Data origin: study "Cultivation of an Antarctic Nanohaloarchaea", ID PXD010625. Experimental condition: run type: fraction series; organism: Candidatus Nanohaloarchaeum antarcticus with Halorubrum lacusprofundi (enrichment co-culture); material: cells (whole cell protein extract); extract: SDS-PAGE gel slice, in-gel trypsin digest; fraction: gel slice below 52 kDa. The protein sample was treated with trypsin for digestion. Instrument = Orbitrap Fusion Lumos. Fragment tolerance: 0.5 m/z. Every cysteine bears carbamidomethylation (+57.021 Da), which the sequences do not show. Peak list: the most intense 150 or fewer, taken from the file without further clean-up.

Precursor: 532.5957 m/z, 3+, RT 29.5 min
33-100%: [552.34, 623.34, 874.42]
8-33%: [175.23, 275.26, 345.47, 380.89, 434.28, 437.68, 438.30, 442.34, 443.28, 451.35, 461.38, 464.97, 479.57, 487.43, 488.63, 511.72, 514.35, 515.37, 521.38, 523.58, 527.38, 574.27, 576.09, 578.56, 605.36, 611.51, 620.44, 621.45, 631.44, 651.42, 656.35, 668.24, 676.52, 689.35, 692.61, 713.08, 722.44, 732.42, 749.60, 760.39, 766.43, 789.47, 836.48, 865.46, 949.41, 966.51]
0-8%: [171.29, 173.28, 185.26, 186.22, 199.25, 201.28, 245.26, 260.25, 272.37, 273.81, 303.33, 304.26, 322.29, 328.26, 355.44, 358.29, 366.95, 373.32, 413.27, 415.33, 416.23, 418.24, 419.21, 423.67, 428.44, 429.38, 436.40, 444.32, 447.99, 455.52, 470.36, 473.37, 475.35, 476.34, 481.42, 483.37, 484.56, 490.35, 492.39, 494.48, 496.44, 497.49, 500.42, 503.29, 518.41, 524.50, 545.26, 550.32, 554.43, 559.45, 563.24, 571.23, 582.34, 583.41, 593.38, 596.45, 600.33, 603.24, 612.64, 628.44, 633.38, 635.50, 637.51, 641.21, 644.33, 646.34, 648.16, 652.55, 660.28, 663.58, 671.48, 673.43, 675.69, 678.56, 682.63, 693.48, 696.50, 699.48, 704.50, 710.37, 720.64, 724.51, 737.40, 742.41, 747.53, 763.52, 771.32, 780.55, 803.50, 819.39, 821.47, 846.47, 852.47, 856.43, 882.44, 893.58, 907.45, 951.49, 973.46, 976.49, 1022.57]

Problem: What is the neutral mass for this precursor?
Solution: Evaluating 3 × (m/z − 1.00728) gives 1594.765 Da.

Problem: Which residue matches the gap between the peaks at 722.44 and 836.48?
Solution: The gap amounts to 114.04; the matching residue is asparagine (N) at residue mass 114.04.

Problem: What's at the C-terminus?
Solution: Residue: arginine (R).

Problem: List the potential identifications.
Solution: HHWIDANVATFER
How sure: very high, 99%

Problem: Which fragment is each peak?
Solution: y1 at 175.23; y2 at 304.26; y3 at 451.35; y4 at 552.34; y5 at 623.34; y6 at 722.44; y7 at 836.48; y8 at 907.45; y9 at 1022.57; y9²⁺ at 511.72; b2 at 275.26; b3 at 461.38; b4 at 574.27; b5 at 689.35; b5²⁺ at 345.47; b6 at 760.39; b6²⁺ at 380.89; b7 at 874.42; b7²⁺ at 437.68; b8 at 973.46; b8²⁺ at 487.43; y3-NH3 at 434.28; y5-H2O at 605.36

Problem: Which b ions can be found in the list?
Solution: b2, b3, b4, b5, b6, b7 and b8.

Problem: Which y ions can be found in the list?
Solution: y1, y2, y3, y4, y5, y6, y7, y8 and y9.

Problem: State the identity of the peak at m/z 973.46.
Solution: What appears at m/z 973.46 is b8, namely the first 8 residues (HHWIDANV), charge 1+.